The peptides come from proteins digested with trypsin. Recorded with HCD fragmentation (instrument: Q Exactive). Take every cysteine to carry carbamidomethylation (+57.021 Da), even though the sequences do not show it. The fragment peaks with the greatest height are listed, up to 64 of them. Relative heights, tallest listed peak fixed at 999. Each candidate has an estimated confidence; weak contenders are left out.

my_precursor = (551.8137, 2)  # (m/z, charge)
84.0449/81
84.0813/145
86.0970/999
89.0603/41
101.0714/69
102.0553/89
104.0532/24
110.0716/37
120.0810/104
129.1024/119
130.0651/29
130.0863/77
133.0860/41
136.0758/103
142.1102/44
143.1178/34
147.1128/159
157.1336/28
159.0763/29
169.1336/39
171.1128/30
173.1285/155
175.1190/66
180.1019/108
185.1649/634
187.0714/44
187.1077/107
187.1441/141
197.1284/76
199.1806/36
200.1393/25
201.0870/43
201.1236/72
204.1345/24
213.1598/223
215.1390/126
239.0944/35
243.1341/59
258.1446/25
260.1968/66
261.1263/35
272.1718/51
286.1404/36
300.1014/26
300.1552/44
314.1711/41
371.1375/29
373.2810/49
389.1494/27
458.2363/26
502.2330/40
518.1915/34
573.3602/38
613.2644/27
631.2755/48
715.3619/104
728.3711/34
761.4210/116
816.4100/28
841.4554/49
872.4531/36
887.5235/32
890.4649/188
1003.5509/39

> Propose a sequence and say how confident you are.
VLEGMAELIK
Certainty: confident, 99%

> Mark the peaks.
84.0449 (immonium E-H2O), 84.0813 (immonium K-NH3), 86.0970 (immonium L/I), 102.0553 (immonium E), 104.0532 (immonium M), 129.1024 (y1-H2O), 130.0863 (y1-NH3), 147.1128 (y1), 159.0763 (int EG-CO), 185.1649 (a2), 187.0714 (int EG), 201.0870 (int AE), 213.1598 (b2), 215.1390 (int LE-CO), 243.1341 (int LE), 260.1968 (y2), 300.1552 (int LEG), 314.1711 (int AEL), 373.2810 (y3), 389.1494 (int EGMA), 573.3602 (y5), 761.4210 (y7), 872.4531 (y8-H2O), 890.4649 (y8), 1003.5509 (y9)

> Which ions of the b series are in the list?
b2.